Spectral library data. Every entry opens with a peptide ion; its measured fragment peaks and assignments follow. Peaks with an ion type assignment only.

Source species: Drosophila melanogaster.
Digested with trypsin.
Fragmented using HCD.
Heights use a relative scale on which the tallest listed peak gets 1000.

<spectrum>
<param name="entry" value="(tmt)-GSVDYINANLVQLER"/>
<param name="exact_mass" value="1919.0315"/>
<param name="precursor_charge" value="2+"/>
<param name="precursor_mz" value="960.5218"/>
<x>112.09 136.08 158.09 175.12 186.09 228.13 230.17 259.20 287.14 287.19 300.13 304.16 341.22 346.23 374.22 400.22 413.22 417.25 445.30 473.29 528.28 545.31 588.32 644.38 723.39 751.38 757.46 836.47 854.47 864.47 871.50 942.54 951.52 978.51 1039.55 1049.55 1056.58 1163.59 1169.67 1276.68 1332.73 1375.75 1447.76 1546.83 1633.86</x>
<relInt>69 191 125 626 103 147 506 77 53 154 67 55 55 157 285 60 79 67 149 134 53 99 1000 82 106 633 62 97 65 365 89 131 63 234 71 137 267 307 178 133 687 73 216 81 83</relInt>
<annotation>"imm. R-NH3" "imm. Y" "y(1)-NH3" "y(1)" "int(NA)" "int(IN)" "cleaved tag" "a(1)" "y(2)-NH3" "b(1)" "int(NAN)" "y(2)" "int(LVQ)" "a(2)" "b(2)" "y(3)-NH3" "int(INAN)" "y(3)" "a(3)" "b(3)" "y(4)-NH3" "y(4)" "b(4)" "y(5)" "a(5)" "b(5)" "y(6)" "a(6)" "y(7)-NH3" "b(6)" "y(7)" "y(8)" "prec-H2O²⁺" "b(7)" "y(9)-NH3" "b(8)" "y(9)" "b(9)" "y(10)" "b(10)" "y(11)" "b(11)" "y(12)" "y(13)" "y(14)"</annotation>
</spectrum>
Est. probability: 0.99

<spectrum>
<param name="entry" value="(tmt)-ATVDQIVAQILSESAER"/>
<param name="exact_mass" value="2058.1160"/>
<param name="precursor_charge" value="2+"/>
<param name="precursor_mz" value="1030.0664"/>
<x>101.07 158.09 175.12 230.17 273.21 299.17 301.21 357.18 374.26 402.26 462.23 501.33 591.28 616.35 744.41 791.39 857.49</x>
<relInt>183 197 728 1000 270 201 461 253 182 375 279 124 141 578 268 85 213</relInt>
<annotation>"imm. Q" "y(1)-NH3" "y(1)" "cleaved tag" "a(1)" "int(VAQ)" "b(1)" "int(DQI)" "a(2)" "b(2)" "y(4)" "b(3)" "y(5)" "b(4)" "b(5)" "y(7)" "b(6)"</annotation>
</spectrum>
Est. probability: 0.99

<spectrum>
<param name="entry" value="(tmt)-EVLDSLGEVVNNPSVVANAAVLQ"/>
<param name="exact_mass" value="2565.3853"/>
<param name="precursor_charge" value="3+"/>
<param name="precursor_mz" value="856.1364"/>
<x>102.06 143.12 147.08 167.08 171.11 185.09 186.09 187.07 201.12 212.10 214.12 229.09 229.12 230.17 243.13 257.12 260.16 266.15 284.16 285.16 286.14 328.16 331.22 356.19 359.21 383.23 427.23 430.29 454.27 458.28 571.37 686.39 755.41 773.43 858.51 868.50 886.51 943.53 1044.58 1072.57 1171.64 1270.71 1384.76</x>
<relInt>91 90 1000 129 82 162 231 331 69 113 70 94 97 327 87 158 434 262 211 83 73 83 105 164 299 73 73 87 112 423 198 787 362 634 83 99 265 428 162 839 158 85 82</relInt>
<annotation>"imm. E" "int(LG-CO)" "y(1)" "int(PS-H2O)" "int(LG)" "int(PS)" "int(AN)" "int(GE)" "int(SL)" "int(NP)" "int(VN)" "int(NN)" "int(LD)" "cleaved tag" "y(2)-NH3" "int(ANA)" "y(2)" "int(PSV-H2O)" "int(PSV)" "int(VAN)" "int(GEV)" "int(VNN)" "a(1)" "int(VANA)" "b(1)" "int(PSVV)" "int(VVNN)" "a(2)" "int(PSVVA)" "b(2)" "b(3)" "b(4)" "b(5)-H2O" "b(5)" "a(6)" "b(6)-H2O" "b(6)" "b(7)" "a(8)" "b(8)" "b(9)" "b(10)" "b(11)"</annotation>
</spectrum>
Est. probability: 0.98